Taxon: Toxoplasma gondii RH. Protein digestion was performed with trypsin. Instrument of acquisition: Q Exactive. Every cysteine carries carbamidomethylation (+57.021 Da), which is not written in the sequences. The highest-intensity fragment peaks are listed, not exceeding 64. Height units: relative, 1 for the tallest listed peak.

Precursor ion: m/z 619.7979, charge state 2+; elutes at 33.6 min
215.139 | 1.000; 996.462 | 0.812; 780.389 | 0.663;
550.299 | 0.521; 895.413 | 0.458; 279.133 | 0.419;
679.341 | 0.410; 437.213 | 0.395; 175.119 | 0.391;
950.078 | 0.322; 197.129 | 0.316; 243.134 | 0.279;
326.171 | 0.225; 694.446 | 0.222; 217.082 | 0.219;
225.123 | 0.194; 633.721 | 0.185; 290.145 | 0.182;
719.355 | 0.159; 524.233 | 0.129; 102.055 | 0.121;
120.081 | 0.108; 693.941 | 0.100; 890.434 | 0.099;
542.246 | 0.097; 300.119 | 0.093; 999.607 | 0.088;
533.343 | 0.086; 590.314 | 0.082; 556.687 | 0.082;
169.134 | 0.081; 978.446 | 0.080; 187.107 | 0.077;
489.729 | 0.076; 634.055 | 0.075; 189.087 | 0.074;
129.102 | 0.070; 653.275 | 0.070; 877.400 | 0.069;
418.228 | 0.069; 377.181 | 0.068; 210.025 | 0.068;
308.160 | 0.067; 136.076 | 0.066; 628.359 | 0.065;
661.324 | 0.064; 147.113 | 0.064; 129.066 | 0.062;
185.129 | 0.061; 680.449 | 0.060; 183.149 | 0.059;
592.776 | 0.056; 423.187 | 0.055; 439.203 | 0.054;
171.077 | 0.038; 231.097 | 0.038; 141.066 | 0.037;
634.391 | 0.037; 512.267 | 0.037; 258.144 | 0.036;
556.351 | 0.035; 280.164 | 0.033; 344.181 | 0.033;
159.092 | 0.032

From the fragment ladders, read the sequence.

Precursor record: m/z 619.7979 | charge 2+ | neutral mass 1237.581 Da.

y series, read from the C-terminus, starting from water plus a proton (19.018):
y1 175.119: +156.101 = R
y2 290.145: +115.026 = D
y3 437.213: +147.068 = F
y4 550.299: +113.086 = L/I
y5 679.341: +129.042 = E
y6 780.389: +101.048 = T
y7 895.413: +115.024 = D
y8 996.462: +101.049 = T
MH+ - last y ion: 242.13 = possibly E + L/I, or K + N (order not shown)

The b series is read from the N-terminus and starts from a proton (1.007):
b2 243.134: +242.127 = possibly E + L/I, or K + N (order not shown)
b3 344.181: +101.047 = T

So far the sequence reads [gap 242.127]TDTELFDR, with masses in place of the unread parts. Mass does not tell L from I, so L stands for either.

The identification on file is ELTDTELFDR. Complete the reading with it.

EL accounts for the 242.127 gap (calc. 242.127).
Peptide mass: 1237.583 Da (calculated).

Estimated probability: 0.99
Fragment annotation: y1 = 175.119 | y2 = 290.145 | y3 = 437.213 | y4 = 550.299 | y5 = 679.341 | y6 = 780.389 | y7 = 895.413 | y8 = 996.462 | b2 = 243.134 | b3 = 344.181 | y5-H2O = 661.324 | y7-H2O = 877.400 | y7-H2O^2 = 439.203 | y8-H2O = 978.446 | y8-H2O^2 = 489.729 | b2-H2O = 225.123 | b3-H2O = 326.171 | b5-H2O = 542.246 | a1 = 102.055 | a2 = 215.139 | internal-TD-CO = 189.087 | internal-TD = 217.082 | internal-TE = 231.097 | immonium F = 120.081